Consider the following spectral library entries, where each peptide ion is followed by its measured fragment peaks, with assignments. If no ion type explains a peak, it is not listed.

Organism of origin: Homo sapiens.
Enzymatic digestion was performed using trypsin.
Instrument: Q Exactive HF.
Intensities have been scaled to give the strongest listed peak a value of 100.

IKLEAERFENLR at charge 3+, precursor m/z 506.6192
112.0871	2	imm(R-NH3)
120.0807	12	imm(F)
158.0926	2	y1-NH3
175.1189	12	y1
215.1393	4	internal-LE-CO
225.1589	2	b2-NH3
242.1864	4	b2
243.1343	3	internal-LE
288.2026	2	y2
355.2701	2	b3
402.2448	3	y3
417.7325	5	y6²⁺
468.9244	7	y11³⁺
482.2584	1	y7²⁺
517.7729	13	y8²⁺
531.2894	2	y4
573.2879	3	y9-H2O²⁺
582.2942	26	y9²⁺
629.8324	1	y10-H2O²⁺
630.3234	3	y10-NH3²⁺
638.8358	100	y10²⁺
678.3571	4	y5
694.3766	4	y11-NH3²⁺
702.8838	37	y11²⁺
817.4369	2	y6-NH3
946.4819	2	y7-NH3
1017.5118	5	y8-NH3
1146.5457	2	y9-NH3
Posterior probability: 0.99

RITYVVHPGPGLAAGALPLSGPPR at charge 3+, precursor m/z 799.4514
110.0706	37	imm(H)
136.0748	17	imm(Y)
155.0807	9	internal-PG
175.1180	11	y1
212.1010	8	internal-GPG
268.1623	9	internal-PGL
309.1519	9	internal-PGPG
422.2392	13	internal-PGPGL
435.2552	12	b7²⁺
493.2716	12	internal-PGPGLA
512.2898	15	b9²⁺
513.2738	7	y5
589.3273	11	b11²⁺
633.3612	8	b5
645.8644	13	b12²⁺
646.3715	19	b12²⁺ iso1
681.3878	11	b13²⁺
681.8856	18	b13²⁺ iso1
687.4038	9	y15²⁺
716.8963	9	b14²⁺
723.4111	46	y7
732.4391	33	b6
745.4074	7	b15²⁺
764.4343	27	y17²⁺
780.9340	9	b16²⁺
793.7883	10	p-NH3³⁺
824.4548	8	y18-NH3²⁺
836.5037	13	y8
837.4910	12	b17²⁺
841.5007	27	a7
869.4949	100	b7
907.5457	9	y9
964.5576	35	y10
966.5468	7	b8
1035.5870	37	y11
1106.6244	33	y12
1373.7732	13	y15
1374.7852	17	y15 iso1
Posterior probability: 0.90

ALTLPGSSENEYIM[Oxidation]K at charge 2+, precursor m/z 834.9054
129.1013	62	y1-H2O
130.0860	6	y1-NH3
136.0750	30	imm(Y)
147.1122	14	y1
155.0807	10	internal-PG
157.1325	31	a2
185.1273	47	b2
187.1433	18	internal-LT-CO
197.1282	10	internal-LT-H2O
215.1383	10	internal-LT
242.1125	6	internal-PGS
268.1641	100	b3-H2O
286.1747	85	b3
294.1468	13	y2
381.2481	19	b4-H2O
407.2321	8	y3
570.2920	9	y4
603.7828	23	y11-CH4SO²⁺
626.7828	5	y11-H2O²⁺
635.7804	49	y11²⁺
813.3784	9	y6
965.4555	6	y8-CH4SO
1029.4592	6	y8
1116.4806	8	y9
1173.5056	14	y10
1206.5570	66	y11-CH4SO
1252.5511	6	y11-H2O
1253.5546	6	y11-H2O iso1
1270.5548	92	y11
Posterior probability: 0.90